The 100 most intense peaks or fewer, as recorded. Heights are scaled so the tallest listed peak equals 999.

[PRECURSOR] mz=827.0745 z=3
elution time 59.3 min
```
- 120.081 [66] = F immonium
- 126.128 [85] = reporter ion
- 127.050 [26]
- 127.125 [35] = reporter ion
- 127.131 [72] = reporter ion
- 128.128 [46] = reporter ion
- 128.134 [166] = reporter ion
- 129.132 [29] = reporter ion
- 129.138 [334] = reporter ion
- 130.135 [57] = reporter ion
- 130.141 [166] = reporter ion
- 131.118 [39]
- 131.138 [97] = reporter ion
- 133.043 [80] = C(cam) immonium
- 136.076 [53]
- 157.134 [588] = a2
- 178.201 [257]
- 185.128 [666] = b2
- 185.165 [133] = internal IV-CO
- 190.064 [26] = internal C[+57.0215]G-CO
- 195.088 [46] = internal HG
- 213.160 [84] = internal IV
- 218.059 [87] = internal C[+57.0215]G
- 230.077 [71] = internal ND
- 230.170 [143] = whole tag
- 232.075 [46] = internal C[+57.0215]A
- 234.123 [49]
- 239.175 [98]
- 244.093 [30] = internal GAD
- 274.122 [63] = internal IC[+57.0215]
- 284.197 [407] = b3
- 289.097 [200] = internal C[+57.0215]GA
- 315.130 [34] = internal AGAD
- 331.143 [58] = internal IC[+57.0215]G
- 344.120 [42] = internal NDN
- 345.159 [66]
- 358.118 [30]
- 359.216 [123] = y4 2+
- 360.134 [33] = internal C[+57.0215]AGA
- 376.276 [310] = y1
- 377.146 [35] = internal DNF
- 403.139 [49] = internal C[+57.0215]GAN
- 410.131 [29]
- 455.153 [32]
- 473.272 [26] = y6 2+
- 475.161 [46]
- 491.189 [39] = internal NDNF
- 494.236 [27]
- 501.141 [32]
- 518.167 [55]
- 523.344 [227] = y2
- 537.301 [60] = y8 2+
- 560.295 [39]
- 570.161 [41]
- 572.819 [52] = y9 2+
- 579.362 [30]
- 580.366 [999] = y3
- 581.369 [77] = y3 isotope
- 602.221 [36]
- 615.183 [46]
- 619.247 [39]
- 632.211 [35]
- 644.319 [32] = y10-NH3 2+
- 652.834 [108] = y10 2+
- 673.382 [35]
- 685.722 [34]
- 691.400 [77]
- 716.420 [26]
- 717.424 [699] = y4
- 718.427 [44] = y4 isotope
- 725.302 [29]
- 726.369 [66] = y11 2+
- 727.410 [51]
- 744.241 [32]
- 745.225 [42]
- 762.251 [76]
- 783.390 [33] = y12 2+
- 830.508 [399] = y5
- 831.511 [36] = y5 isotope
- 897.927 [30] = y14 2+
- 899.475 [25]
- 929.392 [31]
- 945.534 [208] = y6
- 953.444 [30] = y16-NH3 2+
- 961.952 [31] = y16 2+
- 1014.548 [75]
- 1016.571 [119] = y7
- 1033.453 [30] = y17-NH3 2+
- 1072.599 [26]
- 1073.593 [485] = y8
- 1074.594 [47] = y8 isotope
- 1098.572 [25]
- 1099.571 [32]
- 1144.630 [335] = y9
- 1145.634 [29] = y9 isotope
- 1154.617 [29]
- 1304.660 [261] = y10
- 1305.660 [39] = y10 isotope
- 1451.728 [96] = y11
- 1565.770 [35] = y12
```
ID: AIVIC[+57.0215]GANDNFC[+57.0215]AGADIHGFK[+229.1629]
P(correct): 0.99
Runners-up: none
Molecular formula: C105[13C]4H168N29[15N]O32S2
Matched intensity: 84%
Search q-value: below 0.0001
Protein: Peroxisomal bifunctional enzyme (Ehhadh, Q9DBM2)
Location: 47-67
Organism: Mus musculus
Order taken from the database: A1-I2, I4-C5, G6-A7, N8-D9

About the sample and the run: The sample originates from Mus musculus. The sample: run type: fraction series; material: liver; genotype: Hlcs floxed; time: 24 h fasted; tmt mix: eGFP-injected control and iCre-injected Hlcs liver knockout; fraction: 13. Enzyme: trypsin. Spectra were acquired by HCD fragmentation; the instrument was Orbitrap Fusion Lumos.